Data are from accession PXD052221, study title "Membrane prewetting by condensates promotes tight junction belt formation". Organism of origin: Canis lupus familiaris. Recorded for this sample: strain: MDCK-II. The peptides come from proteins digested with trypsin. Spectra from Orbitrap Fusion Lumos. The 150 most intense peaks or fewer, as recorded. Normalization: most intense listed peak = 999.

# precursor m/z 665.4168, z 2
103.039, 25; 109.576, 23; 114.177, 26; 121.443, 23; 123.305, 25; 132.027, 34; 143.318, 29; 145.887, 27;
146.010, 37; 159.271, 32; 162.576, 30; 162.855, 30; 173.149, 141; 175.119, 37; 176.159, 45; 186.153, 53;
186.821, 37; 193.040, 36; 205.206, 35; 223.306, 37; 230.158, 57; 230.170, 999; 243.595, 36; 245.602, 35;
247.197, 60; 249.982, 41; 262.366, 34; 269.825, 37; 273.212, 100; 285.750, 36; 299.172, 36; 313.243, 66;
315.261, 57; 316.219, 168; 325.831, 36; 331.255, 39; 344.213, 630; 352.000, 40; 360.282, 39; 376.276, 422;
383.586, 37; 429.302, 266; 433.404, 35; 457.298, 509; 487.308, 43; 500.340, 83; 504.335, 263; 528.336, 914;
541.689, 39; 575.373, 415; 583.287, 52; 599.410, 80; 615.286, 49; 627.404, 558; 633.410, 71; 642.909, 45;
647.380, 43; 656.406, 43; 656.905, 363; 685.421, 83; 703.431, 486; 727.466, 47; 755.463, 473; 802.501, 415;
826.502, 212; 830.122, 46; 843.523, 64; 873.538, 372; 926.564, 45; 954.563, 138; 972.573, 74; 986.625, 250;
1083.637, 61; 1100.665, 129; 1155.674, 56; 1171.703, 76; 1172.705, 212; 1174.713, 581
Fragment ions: 376.276 -> y1, 504.335 -> y2, 575.373 -> y3, 703.431 -> y4, 802.501 -> y5, 873.538 -> y6, 986.625 -> y7, 344.213 -> b1, 457.298 -> b2, 528.336 -> b3, 627.404 -> b4, 755.463 -> b5, 826.502 -> b6, 954.563 -> b7, 487.308 -> y2-NH3, 685.421 -> y4-H2O, 316.219 -> a1, 429.302 -> a2, 500.340 -> a3, 599.410 -> a4, 727.466 -> a5, 926.564 -> a7, 656.905 -> precursor-NH3^2, 299.172 -> AVQ internal, 230.170 -> tag ion
Putative IDs:
1. [TMT6plex]-NLAVQAQK[TMT6plex], confident
Mass error: +0.7 ppm | Cleavages seen: 7 of 7 | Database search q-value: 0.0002 | Measured neutral mass: 1328.819 Da | Residues the ladder does not order: none